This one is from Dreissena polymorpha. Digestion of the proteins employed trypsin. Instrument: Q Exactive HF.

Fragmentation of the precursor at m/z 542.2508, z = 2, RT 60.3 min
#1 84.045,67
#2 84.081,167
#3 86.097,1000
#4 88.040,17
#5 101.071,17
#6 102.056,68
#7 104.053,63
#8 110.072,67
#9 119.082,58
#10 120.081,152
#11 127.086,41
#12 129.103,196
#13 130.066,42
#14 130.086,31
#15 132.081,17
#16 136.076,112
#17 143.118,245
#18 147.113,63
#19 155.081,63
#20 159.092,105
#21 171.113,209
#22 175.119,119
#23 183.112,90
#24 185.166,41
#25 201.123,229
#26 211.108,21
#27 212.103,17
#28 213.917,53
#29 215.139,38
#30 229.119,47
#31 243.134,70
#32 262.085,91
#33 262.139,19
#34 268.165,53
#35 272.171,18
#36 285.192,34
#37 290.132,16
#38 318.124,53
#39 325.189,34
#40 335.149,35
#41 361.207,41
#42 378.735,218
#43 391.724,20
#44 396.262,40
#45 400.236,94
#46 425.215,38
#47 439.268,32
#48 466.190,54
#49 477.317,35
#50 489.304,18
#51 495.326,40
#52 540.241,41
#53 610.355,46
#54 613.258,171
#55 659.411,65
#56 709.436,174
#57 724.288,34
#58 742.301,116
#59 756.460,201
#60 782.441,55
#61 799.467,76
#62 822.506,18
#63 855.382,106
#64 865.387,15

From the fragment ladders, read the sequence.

The uncharged mass of the precursor at m/z 542.2508 (2+) is 1082.487 Da.

Series: y; read from: C-terminus; start: water plus a proton (19.018):
y1 175.119: +156.101 = R
y2 335.149: +160.030 = C(+57.02)
y3 466.190: +131.041 = M
y4 613.258: +147.068 = F
y5 742.301: +129.043 = E
y6 855.382: +113.081 = L/I
From the last y ion up to MH+: 228.11 = tentatively D + L/I, or E + V, or M + P, order unknown

That gives [228.11]LEFMC[+57.0215]R; these steps do not settle the rest. Any L could be I.

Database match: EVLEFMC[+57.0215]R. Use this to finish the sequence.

228.11 Da is EV, whose residues add up to 228.111.
Whole peptide: calculated 1082.489 Da, measured 1082.487.

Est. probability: 99%
Fragment assignments:
* 175.119 = y1
* 335.149 = y2
* 466.190 = y3
* 613.258 = y4
* 742.301 = y5
* 855.382 = y6
* 229.119 = b2
* 318.124 = y2-NH3
* 724.288 = y5-H2O
* 211.108 = b2-H2O
* 102.056 = a1
* 201.123 = a2
* 215.139 = internal-LE-CO
* 243.134 = internal-LE
* 84.045 = immonium E-H2O
* 86.097 = immonium L/I
* 104.053 = immonium M
* 120.081 = immonium F